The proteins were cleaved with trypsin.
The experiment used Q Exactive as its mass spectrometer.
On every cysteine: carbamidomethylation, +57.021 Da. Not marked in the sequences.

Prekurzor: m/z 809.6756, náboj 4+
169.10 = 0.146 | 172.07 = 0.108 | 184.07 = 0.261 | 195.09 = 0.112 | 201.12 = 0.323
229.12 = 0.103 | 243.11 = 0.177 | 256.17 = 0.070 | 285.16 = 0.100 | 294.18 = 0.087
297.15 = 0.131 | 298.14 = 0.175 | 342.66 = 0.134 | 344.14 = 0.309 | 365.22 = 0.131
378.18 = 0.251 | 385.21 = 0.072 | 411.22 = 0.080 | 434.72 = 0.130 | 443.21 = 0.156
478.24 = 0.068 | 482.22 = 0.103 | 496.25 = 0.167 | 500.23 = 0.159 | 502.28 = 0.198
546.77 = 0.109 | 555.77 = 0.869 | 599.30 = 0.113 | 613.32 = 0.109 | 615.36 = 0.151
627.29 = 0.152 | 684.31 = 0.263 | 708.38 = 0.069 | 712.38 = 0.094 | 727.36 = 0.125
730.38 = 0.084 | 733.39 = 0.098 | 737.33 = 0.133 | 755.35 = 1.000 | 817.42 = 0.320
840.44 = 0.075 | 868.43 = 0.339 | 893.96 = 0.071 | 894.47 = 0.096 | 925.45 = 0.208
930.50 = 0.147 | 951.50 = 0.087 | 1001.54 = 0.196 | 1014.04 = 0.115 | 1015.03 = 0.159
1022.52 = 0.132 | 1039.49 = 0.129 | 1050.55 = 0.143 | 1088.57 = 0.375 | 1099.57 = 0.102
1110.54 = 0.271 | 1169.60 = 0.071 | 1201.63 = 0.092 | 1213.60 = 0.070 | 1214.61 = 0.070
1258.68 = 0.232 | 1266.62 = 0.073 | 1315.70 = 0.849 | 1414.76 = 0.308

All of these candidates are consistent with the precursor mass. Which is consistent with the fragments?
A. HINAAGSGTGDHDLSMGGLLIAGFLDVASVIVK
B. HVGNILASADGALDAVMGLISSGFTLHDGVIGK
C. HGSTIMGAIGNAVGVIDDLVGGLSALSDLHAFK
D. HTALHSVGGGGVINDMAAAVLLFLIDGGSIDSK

Candidate C: HGSTIMGAIGNAVGVIDDLVGGLSALSDLHAFK. Matching b and y ions: 0 for A, 2 for B, 27 for C and 1 for D.

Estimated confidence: 99%
Annotation: 294.18: y2+, 365.22: y3+, 502.28: y4+, 615.36: y5+, 730.38: y6+, 817.42: y7+, 930.50: y8+, 1001.54: y9+, 1088.57: y10+, 1258.68: y12+, 1315.70: y13+, 1414.76: y14+, 1014.04: y20++, 195.09: b2+, 496.25: b5+, 627.29: b6+, 684.31: b7+, 342.66: b7++, 755.35: b8+, 378.18: b8++, 868.43: b9+, 434.72: b9++, 925.45: b10+, 1039.49: b11+, 1110.54: b12+, 555.77: b12++, 1266.62: b14+, 712.38: y6-H2O+, 478.24: b5-H2O+, 737.33: b8-H2O+, 546.77: b12-H2O++, 1201.63: b26-NH3++, 840.44: a9+, 172.07: GN internal, 201.12: LS internal, 229.12: ID internal, 243.11: GNA internal, 256.17: VGV internal, 285.16: IGN internal, 344.14: IDD internal, 385.21: GVID internal, 443.21: VIDD internal